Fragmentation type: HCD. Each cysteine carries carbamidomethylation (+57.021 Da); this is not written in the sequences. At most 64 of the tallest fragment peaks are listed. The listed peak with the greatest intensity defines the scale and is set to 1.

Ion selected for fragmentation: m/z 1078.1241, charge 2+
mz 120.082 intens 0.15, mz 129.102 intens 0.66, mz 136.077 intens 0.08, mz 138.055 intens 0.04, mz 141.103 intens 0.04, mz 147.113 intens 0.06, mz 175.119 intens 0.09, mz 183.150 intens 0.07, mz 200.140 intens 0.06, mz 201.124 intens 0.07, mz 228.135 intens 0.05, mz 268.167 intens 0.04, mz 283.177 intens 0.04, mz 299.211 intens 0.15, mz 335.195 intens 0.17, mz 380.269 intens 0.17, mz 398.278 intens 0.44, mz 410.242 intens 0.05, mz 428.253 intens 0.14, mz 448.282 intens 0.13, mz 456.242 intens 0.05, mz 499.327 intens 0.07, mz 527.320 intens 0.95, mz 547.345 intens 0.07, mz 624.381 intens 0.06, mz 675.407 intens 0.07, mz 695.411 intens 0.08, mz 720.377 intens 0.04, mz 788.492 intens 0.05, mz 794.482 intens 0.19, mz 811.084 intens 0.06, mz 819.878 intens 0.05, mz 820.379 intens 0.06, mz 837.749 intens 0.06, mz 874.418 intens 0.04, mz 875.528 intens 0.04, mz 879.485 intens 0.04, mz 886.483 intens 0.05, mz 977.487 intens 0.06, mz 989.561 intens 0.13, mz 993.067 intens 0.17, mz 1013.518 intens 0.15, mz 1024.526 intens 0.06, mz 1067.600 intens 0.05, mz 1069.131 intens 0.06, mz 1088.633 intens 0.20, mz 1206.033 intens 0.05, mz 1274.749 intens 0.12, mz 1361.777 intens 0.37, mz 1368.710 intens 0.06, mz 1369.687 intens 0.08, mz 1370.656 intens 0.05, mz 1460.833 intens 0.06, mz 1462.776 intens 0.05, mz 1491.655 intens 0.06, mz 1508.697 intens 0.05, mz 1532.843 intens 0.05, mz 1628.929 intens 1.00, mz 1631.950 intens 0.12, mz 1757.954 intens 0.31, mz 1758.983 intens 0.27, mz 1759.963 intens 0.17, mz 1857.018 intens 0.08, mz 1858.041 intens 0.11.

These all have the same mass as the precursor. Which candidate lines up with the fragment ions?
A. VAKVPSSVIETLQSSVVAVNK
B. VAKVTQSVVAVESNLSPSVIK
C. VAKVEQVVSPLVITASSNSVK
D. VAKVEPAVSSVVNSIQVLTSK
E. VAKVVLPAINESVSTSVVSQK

Candidate D: VAKVEPAVSSVVNSIQVLTSK. How many b and y ions does each candidate match? 7 for A, 8 for B, 9 for C, 24 for D and 7 for E.

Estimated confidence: firm
Fragment matches: 1628.929: y_16; 527.320: b_5; 129.102: y_1-H2O; 398.278: b_4; 1361.777: y_13; 1757.954: y_17; 1088.633: y_10; 794.482: b_8; 380.269: b_4-H2O; 335.195: y_3; 993.067: y_19++; 299.211: b_3; 428.253: internal AKVE; 989.561: y_9; 448.282: y_4; 1274.749: y_12; 695.411: b_7; 1857.018: y_18; 547.345: y_5; 499.327: a_5; 201.124: internal SI; 675.407: y_6; 147.113: y_1; 200.140: internal AK; 624.381: b_6; 1460.833: y_14; 1069.131: precursor-H2O++; 1067.600: b_11; 788.492: y_7; 228.135: internal QV; 268.167: internal PAV; 875.528: y_8; 879.485: y_17++